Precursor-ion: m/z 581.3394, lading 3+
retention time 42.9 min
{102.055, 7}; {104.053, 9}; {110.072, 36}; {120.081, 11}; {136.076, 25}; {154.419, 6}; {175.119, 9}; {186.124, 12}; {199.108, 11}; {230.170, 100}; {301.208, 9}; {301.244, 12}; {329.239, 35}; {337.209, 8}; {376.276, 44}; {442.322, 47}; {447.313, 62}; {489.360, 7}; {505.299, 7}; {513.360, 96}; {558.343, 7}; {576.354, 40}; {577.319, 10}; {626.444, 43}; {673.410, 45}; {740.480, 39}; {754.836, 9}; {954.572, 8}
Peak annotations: 376.28 -> y1 +K[TMT6plex], 447.31 -> y2 +A, 576.35 -> y3 +E, 673.41 -> y4 +P, 337.21 -> y4(2+), 329.24 -> b1 +[TMT6plex]-V, 442.32 -> b2 +I, 513.36 -> b3 +A, 626.44 -> b4 +I, 558.34 -> y3-H2O, 301.24 -> a1, 102.06 -> immonium E, 230.17 -> tag ion
Sequence: [TMT6plex]-VIAINVDDPEAK[TMT6plex] 0.99
Calculated monoisotopic mass: 1741.0027 Da
Precursor mass error: -3.7 ppm
Explained intensity: 72%
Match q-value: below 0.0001
Protein match: inorganic diphosphatase (ppa1b, Q568N9)
Neutral mass: 1740.996 Da
Order not fixed by the main ion series: N5-D8

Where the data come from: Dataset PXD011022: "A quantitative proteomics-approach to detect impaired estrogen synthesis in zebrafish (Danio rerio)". Source species: Danio rerio. Experimental condition: material: testis; time: 21 days exposure. enzyme=trypsin. Instrument used: Q Exactive.